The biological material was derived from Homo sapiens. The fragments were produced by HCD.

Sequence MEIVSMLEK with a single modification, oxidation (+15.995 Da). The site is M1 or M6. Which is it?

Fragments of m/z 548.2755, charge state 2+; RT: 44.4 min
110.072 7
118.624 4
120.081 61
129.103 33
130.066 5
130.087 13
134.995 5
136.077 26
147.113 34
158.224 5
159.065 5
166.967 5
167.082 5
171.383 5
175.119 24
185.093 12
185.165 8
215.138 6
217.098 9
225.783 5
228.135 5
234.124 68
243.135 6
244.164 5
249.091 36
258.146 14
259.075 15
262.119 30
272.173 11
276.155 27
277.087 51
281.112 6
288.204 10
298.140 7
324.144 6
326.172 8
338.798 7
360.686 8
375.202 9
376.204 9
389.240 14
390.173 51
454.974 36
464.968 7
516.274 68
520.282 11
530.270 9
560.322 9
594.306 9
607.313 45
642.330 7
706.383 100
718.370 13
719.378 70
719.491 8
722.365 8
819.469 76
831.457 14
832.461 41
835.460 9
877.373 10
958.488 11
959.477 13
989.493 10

Answer: M1 (M[Oxidation]EIVSMLEK). The evidence from b2 at 277.087, y6 at 706.383 and y7 at 819.469 fits M1 and not M6.

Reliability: near certain
Annotation:
- 147.113: y1 +K
- 276.155: y2 +E
- 389.240: y3 +L
- 520.282: y4 +M
- 607.313: y5 +S
- 706.383: y6 +V
- 819.469: y7 +I
- 277.087: b2 +M[Oxidation]E
- 390.173: b3 +I
- 129.103: y1-H2O
- 130.087: y1-NH3
- 258.146: y2-H2O
- 259.075: b2-H2O
- 326.172: b3-CH4SO
- 249.091: a2
- 516.274: p-CH4SO++